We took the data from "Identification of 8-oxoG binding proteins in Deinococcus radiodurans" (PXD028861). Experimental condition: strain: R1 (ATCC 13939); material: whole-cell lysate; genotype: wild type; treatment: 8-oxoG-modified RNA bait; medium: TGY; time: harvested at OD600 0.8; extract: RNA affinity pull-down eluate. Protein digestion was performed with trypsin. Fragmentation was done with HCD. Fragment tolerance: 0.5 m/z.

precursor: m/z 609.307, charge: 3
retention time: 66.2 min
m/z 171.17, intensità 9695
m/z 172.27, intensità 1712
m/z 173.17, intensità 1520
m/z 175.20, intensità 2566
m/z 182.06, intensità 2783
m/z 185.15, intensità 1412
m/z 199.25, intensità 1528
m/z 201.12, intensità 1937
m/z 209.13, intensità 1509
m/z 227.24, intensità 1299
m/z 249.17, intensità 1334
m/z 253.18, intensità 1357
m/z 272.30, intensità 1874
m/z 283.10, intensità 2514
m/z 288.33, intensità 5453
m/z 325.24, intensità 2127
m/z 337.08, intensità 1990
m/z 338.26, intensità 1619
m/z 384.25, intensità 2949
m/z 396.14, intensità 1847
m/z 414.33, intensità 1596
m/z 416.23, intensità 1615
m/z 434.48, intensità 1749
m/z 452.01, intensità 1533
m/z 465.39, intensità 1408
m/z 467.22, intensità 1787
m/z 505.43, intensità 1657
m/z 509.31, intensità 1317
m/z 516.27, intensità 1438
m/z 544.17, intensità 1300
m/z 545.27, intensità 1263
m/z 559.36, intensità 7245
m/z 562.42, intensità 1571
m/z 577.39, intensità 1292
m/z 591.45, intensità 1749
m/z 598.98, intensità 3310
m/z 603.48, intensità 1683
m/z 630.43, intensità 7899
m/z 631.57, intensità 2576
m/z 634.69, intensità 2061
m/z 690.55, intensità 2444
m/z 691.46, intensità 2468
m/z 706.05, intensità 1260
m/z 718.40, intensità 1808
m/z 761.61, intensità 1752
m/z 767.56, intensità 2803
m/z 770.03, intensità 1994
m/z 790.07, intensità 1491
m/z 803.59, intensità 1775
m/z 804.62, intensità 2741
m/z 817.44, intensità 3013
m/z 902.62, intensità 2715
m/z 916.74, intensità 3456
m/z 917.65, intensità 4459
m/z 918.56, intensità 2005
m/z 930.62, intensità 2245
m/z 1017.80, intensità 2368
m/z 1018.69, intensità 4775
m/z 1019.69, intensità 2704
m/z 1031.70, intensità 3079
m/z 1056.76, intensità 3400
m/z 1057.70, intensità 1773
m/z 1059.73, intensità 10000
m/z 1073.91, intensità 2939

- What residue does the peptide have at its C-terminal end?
  Arginine, written R.

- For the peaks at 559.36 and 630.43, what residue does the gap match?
  The observed gap, 71.07, agrees with the residue mass of alanine (A), 71.04.

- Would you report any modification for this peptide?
  The answer is no.

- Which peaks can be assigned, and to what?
  y1 = 175.20, y2 = 288.33, y5 = 559.36, y6 = 630.43, y7 = 767.56, y7++ = 384.25, y9++ = 505.43, b6 = 718.40, b7 = 817.44, b8 = 930.62, b10++ = 598.98, b11++ = 634.69, b14++ = 770.03, prec-H2O+++ = 603.48, y6 M+1 = 631.57

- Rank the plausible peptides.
  DTTRDEVLEHAAAEIR, 99%

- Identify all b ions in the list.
  b6, b7, b8, b10, b11 and b14.

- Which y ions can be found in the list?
  y1, y2, y5, y6, y7 and y9.

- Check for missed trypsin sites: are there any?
  No cut occurred after R4, so the count is 1.

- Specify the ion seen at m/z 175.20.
  m/z 175.20, ion y1, the last residue (R), charge 1+.